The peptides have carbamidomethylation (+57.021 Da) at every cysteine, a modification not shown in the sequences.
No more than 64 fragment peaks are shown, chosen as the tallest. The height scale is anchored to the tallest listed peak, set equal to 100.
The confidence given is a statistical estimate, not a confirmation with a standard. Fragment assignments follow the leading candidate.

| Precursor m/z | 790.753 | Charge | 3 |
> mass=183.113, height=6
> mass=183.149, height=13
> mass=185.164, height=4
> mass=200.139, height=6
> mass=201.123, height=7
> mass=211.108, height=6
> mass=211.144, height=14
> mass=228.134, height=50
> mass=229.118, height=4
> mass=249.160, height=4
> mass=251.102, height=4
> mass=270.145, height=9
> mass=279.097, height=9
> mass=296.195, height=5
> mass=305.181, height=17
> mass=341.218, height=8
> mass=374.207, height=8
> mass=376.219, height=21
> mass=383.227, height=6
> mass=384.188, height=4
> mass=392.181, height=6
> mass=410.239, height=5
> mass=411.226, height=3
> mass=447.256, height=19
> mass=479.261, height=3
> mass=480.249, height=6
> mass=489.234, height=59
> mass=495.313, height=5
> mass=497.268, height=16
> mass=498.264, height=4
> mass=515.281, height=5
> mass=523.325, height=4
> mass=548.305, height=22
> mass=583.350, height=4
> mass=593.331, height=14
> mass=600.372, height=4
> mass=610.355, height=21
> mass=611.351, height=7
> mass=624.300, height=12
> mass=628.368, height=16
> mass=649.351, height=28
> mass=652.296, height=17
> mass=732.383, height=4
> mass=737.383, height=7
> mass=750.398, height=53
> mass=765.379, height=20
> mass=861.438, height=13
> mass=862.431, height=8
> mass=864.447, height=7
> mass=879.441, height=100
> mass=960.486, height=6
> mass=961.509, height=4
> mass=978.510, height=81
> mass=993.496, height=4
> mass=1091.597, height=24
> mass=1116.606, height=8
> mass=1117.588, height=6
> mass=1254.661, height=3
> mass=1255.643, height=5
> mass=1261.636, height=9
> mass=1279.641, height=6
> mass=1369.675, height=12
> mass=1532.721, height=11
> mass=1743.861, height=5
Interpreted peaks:
y3: 305.18
y4: 376.22
y5: 447.26
y6: 548.31
y7: 649.35
y8: 750.40
y9: 879.44
y10: 978.51
y11: 1091.60
y12: 1254.66
y13: 1369.68
b2: 228.13
b3: 341.22
b5: 515.28
b6: 628.37
y8-H2O: 732.38
y9-H2O: 861.44
b2-NH3: 211.11
b4-H2O: 410.24
b4-NH3: 411.23
b5-H2O: 497.27
b6-H2O: 610.36
b11-H2O: 1261.64
a2: 200.14
a6: 600.37
int. IS-H2O: 183.11
int. IP-CO: 183.15
int. IS: 201.12
int. IP: 211.14
int. VE: 229.12
int. YD-CO: 251.10
int. YD: 279.10
int. PLY: 374.21
int. LYD: 392.18
int. PLYD: 489.23
int. PLYDY: 652.30
int. PLYDYL: 765.38
Candidate peptides:
* LNISSIPLYDYLVETTTAAGTK | firm, 99%
PTMs: none
Elemental formula: C107H172N24O36
Calculated mass: 2369.2366 Da
Bonds covered: 15 of 21
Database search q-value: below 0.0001
From protein: Delta(14)-sterol reductase (SMACR_01125, A0A8S8ZP28)
Position in protein: 144-165
Organism: Sordaria macrospora
Neutral mass: 2369.237 Da
Order taken from the database: L1-N2, P7-Y9, G20-K22

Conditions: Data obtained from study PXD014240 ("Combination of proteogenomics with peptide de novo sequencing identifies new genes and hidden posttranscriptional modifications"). Source species: Sordaria macrospora. Enzymatic digestion was performed using trypsin.